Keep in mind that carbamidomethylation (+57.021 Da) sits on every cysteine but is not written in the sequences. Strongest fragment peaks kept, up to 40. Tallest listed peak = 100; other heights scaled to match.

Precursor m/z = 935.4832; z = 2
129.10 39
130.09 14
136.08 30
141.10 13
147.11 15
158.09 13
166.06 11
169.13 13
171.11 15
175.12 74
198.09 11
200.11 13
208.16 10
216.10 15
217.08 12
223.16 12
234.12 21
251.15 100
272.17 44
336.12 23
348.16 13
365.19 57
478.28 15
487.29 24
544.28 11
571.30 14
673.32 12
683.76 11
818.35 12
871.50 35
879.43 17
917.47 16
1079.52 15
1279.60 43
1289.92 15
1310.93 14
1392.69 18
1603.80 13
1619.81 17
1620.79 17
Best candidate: LHNLIAEAEAAEAQAYR [90%]
Calculated mass: 1868.9381 Da; Matched intensity: 48%; Bonds covered: 7 of 16; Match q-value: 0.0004; Measured neutral mass: 1868.952 Da; Residues whose order the peaks leave open: L1-H2, A6-E7, A8-E9, A10-Y16
Assignments: 251.15 -> b2, 175.12 -> y1, 365.19 -> b3, 1279.60 -> y12, 136.08 -> Y immonium, 1392.69 -> y13, 879.43 -> y8, 1619.81 -> y15, 1079.52 -> y10, 478.28 -> b4, 348.16 -> b3-NH3, 158.09 -> y1-NH3, 223.16 -> a2

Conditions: Material from Chlamydomonas reinhardtii was analysed. Experimental condition: strain: M32; genotype: wild type; material: isolated cilia. Proteolysis was carried out with trypsin. The instrument in this experiment was Q Exactive HF; ions were fragmented by HCD.